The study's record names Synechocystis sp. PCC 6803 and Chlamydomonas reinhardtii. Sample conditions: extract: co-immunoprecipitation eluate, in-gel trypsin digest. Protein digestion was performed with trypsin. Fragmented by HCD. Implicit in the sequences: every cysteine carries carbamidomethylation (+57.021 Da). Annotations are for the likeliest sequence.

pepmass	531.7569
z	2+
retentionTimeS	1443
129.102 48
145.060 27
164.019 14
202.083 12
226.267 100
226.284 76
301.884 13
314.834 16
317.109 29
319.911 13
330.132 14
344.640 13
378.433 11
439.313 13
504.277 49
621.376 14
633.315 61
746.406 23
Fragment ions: [(504.277, "y5"), (633.315, "y6 +E"), (746.406, "y7 +L"), (145.060, "b2 +SG"), (202.083, "b3 +G"), (317.109, "b4 +D"), (129.102, "y1-H2O")]
Peptide matches:
1) SGGDLESAQAK (prob. 0.99)
Elemental formula: C42H71N13O19 | Monoisotopic mass: 1061.4989 Da | Share of listed intensity explained: 46% | Backbone bonds with an ion: 5 of 10 | Observed mass: 1061.499 Da | Order not fixed by the main ion series: S1-G2, S7-K11